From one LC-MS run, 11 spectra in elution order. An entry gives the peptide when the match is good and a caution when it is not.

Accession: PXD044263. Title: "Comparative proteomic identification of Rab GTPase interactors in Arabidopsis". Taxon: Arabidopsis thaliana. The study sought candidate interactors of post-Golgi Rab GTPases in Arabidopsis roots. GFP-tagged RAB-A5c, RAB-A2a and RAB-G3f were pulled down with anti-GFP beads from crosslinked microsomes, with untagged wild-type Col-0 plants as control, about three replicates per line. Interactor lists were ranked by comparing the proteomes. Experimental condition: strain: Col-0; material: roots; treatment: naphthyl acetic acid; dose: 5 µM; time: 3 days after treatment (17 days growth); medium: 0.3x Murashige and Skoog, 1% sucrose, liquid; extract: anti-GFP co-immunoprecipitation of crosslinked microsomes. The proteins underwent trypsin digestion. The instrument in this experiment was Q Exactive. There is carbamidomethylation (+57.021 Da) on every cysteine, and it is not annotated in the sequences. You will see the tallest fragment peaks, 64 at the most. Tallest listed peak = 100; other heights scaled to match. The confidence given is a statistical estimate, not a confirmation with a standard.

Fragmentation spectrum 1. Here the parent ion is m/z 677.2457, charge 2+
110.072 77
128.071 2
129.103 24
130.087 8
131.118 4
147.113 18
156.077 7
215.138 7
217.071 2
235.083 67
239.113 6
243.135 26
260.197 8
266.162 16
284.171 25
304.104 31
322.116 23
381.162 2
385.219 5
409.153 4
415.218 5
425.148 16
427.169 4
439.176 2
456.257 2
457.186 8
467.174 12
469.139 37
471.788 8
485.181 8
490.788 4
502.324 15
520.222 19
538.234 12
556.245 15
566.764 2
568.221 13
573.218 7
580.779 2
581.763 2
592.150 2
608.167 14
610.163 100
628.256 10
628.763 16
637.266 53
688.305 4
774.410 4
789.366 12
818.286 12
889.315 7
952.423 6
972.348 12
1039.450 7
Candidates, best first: unidentified

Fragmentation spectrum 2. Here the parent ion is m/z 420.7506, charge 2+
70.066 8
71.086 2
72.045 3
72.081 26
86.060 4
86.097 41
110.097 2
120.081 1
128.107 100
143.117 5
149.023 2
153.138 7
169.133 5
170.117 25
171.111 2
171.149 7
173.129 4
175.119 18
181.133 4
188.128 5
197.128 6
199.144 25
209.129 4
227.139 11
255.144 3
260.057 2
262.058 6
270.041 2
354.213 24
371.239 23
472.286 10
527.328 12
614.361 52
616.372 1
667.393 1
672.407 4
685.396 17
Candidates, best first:
  APSLSPIR (0.45)
Interpreted peaks:
86.097 immonium L/I
175.119 y1
472.286 y4
70.066 immonium P
672.407 y6

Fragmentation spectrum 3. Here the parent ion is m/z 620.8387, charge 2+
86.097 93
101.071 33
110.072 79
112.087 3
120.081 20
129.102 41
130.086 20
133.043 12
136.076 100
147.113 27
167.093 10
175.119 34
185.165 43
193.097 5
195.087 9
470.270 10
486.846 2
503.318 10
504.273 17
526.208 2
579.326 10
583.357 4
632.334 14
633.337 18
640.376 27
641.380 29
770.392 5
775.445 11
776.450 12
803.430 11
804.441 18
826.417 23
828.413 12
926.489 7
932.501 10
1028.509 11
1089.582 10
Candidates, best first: no peptide assigned
Several fragments fit a peptide of similar m/z: RIEAIGYQVGHQLSER, charge 3, m/z 619.33; its peaks: y1 175.119, b4 470.270, b5 583.357, y5 632.334, b6 640.376, y7 826.417

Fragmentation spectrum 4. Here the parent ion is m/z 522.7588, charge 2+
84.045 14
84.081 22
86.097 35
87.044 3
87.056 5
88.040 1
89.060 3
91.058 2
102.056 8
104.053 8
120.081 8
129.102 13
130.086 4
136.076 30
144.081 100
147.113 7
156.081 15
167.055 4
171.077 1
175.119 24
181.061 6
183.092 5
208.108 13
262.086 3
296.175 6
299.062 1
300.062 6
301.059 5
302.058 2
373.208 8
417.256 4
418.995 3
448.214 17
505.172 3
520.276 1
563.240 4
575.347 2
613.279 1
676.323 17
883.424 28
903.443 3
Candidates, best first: unknown

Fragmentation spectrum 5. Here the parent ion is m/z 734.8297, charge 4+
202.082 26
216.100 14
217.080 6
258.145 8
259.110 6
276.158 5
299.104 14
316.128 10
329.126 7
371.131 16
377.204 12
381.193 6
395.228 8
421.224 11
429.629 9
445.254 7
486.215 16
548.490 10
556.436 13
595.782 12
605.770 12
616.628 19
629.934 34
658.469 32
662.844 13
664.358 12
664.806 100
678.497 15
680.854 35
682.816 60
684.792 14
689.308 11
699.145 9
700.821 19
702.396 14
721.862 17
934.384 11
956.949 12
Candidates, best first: no reliable match

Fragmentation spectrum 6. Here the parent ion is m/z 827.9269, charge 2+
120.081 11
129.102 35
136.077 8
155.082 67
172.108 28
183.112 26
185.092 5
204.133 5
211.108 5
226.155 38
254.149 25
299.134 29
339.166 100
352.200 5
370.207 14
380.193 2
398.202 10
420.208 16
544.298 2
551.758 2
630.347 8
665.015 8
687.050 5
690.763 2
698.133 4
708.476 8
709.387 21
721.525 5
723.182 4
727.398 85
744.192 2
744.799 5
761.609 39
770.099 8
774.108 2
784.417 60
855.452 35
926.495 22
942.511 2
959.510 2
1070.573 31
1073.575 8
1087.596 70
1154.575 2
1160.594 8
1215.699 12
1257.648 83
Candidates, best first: unassigned

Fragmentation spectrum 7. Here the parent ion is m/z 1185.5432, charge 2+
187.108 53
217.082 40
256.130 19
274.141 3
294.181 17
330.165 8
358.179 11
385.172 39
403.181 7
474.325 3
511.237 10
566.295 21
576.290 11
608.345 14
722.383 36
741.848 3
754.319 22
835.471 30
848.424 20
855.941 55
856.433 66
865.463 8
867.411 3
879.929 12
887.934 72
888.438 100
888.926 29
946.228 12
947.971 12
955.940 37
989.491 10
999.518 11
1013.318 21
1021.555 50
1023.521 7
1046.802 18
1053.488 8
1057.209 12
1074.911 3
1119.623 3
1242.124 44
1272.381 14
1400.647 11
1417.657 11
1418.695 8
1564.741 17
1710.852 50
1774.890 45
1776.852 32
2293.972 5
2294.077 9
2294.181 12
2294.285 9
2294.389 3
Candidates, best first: no peptide assigned

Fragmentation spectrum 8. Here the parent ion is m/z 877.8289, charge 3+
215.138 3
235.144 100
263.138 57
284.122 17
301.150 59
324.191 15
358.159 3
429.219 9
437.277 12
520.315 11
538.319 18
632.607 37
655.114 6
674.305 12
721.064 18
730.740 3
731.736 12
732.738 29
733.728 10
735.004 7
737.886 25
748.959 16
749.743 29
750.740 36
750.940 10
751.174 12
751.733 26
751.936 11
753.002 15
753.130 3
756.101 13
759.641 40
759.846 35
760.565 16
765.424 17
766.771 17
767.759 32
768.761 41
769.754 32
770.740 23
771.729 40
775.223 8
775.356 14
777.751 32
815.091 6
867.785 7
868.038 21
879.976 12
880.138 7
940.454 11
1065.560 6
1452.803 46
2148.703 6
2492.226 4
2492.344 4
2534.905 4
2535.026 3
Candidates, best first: unassigned

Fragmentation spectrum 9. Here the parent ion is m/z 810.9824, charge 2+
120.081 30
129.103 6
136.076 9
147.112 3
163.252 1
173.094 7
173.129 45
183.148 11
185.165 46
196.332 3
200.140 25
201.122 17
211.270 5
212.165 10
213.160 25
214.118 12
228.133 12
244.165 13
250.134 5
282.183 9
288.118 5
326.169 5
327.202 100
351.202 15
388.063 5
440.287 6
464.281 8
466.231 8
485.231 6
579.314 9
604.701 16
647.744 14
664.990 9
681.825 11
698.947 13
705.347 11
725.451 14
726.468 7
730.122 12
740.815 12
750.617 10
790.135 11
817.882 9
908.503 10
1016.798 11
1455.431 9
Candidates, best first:
  LVNLVEIDPLASIPK (0.75)
Interpreted peaks:
327.202 b3
185.165 a2
213.160 b2
725.451 y7
244.165 y2
282.183 int PLA
129.103 y1-H2O
440.287 b4
326.169 int IDP
147.112 y1

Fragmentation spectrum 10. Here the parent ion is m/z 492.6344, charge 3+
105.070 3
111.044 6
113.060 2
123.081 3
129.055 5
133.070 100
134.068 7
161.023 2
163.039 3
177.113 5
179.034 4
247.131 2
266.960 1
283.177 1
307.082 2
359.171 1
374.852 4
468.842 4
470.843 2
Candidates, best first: unknown

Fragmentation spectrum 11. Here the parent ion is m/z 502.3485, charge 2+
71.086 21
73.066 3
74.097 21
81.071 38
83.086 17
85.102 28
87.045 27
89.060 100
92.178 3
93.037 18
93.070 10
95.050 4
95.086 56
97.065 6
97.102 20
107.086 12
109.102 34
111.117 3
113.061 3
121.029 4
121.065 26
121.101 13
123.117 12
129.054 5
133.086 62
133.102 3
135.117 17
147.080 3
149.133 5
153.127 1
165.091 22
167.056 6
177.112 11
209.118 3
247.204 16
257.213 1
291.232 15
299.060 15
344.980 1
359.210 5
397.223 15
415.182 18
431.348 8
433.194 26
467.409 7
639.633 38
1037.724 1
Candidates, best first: unassigned